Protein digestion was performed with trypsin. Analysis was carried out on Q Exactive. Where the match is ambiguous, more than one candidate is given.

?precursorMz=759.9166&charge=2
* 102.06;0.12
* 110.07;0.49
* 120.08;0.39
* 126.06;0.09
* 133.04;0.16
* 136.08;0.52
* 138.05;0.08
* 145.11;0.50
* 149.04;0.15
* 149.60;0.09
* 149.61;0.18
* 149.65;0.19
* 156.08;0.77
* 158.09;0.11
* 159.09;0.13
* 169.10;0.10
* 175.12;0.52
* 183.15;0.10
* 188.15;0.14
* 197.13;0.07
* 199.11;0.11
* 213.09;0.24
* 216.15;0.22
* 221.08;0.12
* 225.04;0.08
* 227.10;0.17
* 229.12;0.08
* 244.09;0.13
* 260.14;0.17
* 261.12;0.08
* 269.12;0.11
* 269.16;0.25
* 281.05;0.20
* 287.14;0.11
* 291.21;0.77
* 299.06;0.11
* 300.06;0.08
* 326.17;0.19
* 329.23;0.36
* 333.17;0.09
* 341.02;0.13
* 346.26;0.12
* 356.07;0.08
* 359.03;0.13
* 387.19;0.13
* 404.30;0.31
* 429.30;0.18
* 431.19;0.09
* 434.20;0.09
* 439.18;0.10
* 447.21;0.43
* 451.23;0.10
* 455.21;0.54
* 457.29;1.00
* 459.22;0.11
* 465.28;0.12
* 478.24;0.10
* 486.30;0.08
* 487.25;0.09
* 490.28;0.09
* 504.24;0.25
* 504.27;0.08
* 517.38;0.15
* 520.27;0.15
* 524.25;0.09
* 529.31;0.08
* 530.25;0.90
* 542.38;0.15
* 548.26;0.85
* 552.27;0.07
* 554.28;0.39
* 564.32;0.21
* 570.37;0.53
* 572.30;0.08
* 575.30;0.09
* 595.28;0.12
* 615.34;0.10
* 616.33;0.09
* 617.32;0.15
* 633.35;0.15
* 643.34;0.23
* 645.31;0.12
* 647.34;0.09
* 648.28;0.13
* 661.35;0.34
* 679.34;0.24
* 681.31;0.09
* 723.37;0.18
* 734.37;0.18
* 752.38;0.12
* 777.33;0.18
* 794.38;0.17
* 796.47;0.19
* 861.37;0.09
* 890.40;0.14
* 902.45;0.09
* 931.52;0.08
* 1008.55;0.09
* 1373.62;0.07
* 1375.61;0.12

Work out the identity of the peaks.
156.08 y1, 269.16 y2, 723.37 y6, 216.15 b1, 329.23 b2, 457.29 b3, 570.37 b4, 796.47 b6, 1008.55 b8, 643.34 y11-18^2, 188.15 a1, 429.30 a3, 542.38 a4, 326.17 int(PDL), 439.18 int(PEPD), 455.21 int(EPDL), 552.27 int(PEPDL), 681.31 int(PEPDLE), 102.06 immonium E, 110.07 immonium H, 145.11 tag ion

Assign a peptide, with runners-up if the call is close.
(+144.10)-ALQLPEPDLEIH (confidence 99%)

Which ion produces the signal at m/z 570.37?
m/z 570.37 = b4; the first 4 residues (ALQL), charge 1+.

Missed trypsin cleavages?
No, none.

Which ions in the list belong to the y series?
y1, y2 and y6.

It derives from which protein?
Transmembrane protein 126A (Tmem126a, Q9D8Y1), residues 185 to 196.